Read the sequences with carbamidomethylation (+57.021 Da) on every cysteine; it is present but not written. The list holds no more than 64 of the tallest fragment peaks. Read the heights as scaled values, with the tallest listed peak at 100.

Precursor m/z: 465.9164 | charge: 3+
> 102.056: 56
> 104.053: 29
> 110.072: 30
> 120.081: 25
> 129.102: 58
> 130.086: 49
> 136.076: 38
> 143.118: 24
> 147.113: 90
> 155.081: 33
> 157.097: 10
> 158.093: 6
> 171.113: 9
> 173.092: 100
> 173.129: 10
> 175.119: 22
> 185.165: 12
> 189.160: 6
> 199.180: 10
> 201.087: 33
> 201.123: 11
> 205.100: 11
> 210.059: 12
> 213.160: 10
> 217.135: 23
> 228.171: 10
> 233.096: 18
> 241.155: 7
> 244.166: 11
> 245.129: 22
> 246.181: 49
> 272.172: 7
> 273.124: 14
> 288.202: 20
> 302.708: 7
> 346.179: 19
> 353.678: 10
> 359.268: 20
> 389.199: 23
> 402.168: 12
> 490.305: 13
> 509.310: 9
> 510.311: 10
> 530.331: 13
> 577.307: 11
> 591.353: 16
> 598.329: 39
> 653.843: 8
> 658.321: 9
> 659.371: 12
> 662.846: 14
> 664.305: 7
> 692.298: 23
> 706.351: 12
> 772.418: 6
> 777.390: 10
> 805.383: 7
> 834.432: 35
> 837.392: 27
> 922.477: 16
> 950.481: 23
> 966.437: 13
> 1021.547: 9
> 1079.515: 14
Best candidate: AEYRDGLTMLVK, near certain
Modifications: none; Elemental formula: C61H102N16O19S; Monoisotopic mass: 1394.7228 Da; Explained intensity: 52%; Precursor neutral mass: 1394.727 Da
Matched peaks: 102.056 [Imm-E], 104.053 [Imm-M], 129.102 [y1-H2O+], 130.086 [y1-NH3+], 136.076 [Imm-Y], 147.113 [y1+], 173.092 [a2+], 201.087 [b2+], 228.171 [y2-H2O+], 246.181 [y2+], 346.179 [int. LTM], 359.268 [y3+], 490.305 [y4+], 591.353 [y5+], 598.329 [y10++], 653.843 [y11-H2O++], 662.846 [y11++], 664.305 [a6+], 692.298 [b6+], 777.390 [a7+], 805.383 [b7+]

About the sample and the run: Species listed for the study: Caenorhabditis elegans and Homo sapiens. Digestion protease: trypsin. Run on Q Exactive HF, fragmented with HCD.